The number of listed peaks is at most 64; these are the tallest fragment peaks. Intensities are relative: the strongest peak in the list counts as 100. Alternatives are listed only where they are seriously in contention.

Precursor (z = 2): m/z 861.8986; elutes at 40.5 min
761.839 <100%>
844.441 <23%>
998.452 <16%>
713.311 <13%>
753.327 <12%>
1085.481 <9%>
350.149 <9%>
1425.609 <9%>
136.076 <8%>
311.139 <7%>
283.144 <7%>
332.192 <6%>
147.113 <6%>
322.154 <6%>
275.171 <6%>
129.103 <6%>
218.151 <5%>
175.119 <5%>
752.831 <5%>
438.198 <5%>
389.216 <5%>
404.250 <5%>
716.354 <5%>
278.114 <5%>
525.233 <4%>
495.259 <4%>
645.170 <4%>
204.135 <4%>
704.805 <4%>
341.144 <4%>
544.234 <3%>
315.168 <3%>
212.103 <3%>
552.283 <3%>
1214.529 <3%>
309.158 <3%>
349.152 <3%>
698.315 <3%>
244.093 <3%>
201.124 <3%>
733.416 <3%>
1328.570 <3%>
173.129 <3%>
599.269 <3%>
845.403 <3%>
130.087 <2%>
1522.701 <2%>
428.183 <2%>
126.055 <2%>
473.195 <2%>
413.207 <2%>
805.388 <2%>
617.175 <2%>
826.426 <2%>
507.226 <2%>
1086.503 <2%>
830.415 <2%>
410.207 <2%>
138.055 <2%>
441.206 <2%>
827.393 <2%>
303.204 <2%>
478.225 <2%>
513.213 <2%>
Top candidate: VTPPNESPSN[+0.9840]GVAHC[+57.0215]R
Conf.: likely, 80%
Alternative assignments: VTPPNESPSNGVAHC[+57.0215]R[+0.9840] (unlikely, 5%)
Protein: UPF0375 protein ule-4 (ule-4, O62053); Measured neutral mass: 1721.783 Da
Fragment ions (first sequence):
175.119 y1
998.452 y9
1085.481 y10
1214.529 y11
1328.570 y12
1425.609 y13
713.311 y13 2+
761.839 y14 2+
201.124 b2
525.233 y4-H2O
704.805 y13-NH3 2+
752.831 y14-H2O 2+
753.327 y14-NH3 2+
805.388 b8-NH3
173.129 a2
212.103 internal PN
244.093 internal NE
309.158 internal PPN
341.144 internal PNE
410.207 internal TPPN
438.198 internal PPNE

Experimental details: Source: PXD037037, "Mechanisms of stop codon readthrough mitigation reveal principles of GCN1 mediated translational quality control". The study covers Caenorhabditis elegans and Homo sapiens. Protease for the digest: trypsin. The spectra come from Q Exactive HF, and fragmentation was by HCD.